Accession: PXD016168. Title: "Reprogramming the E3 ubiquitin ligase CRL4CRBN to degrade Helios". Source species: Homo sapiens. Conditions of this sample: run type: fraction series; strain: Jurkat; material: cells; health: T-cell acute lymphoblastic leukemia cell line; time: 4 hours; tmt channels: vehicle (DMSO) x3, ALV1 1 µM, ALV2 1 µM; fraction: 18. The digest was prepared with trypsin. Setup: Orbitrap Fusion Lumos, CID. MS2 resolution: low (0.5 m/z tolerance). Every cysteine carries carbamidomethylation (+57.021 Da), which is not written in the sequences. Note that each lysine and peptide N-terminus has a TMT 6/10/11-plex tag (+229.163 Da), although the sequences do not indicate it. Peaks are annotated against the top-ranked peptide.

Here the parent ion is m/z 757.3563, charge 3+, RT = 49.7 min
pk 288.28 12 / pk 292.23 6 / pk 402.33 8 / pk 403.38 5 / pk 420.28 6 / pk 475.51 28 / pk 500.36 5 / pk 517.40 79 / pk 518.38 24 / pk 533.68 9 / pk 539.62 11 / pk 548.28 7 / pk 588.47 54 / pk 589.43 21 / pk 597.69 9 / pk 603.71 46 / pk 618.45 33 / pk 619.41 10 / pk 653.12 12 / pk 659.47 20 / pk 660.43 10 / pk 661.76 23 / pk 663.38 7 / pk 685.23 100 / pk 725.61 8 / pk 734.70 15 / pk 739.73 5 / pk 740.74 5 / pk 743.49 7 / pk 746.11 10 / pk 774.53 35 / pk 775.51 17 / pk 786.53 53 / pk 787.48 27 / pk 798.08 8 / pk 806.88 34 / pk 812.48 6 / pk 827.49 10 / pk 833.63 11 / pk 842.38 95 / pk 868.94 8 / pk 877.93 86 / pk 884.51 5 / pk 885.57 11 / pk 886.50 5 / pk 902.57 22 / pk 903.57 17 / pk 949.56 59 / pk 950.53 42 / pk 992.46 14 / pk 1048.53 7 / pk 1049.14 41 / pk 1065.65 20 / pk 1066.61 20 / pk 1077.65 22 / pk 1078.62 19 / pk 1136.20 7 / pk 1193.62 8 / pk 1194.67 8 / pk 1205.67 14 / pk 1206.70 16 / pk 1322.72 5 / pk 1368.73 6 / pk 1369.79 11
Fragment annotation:
ion	m/z
y2+	288.28
y3+	402.33
b7++ or a3+	475.51
y4-NH3+	500.36
y4+	517.40
y4+ isotope	518.38
y9++	533.68
b8++	539.62
y5+	588.47
y5+ isotope	589.43
y10++	597.69
b9++	603.71
b4+	618.45
b4+ isotope	619.41
y6+	659.47
y6+ isotope	660.43
y11++	661.76
b10++	685.23
y7+	774.53
y7+ isotope	775.51
b6+	786.53
b6+ isotope	787.48
y8-NH3+	885.57
y8-NH3+ isotope	886.50
y8+	902.57
b7+	949.56
b7+ isotope	950.53
y9+	1065.65
b8+	1077.65
y10+	1193.62
b9+	1205.67
b10+	1368.73
Call: GESDPAYQQYQDAAN(deam)NLR
Confidence: uncertain, 60%
Other possibilities: GESDPAYQQYQDAANN(deam)LR, outside chance, 35%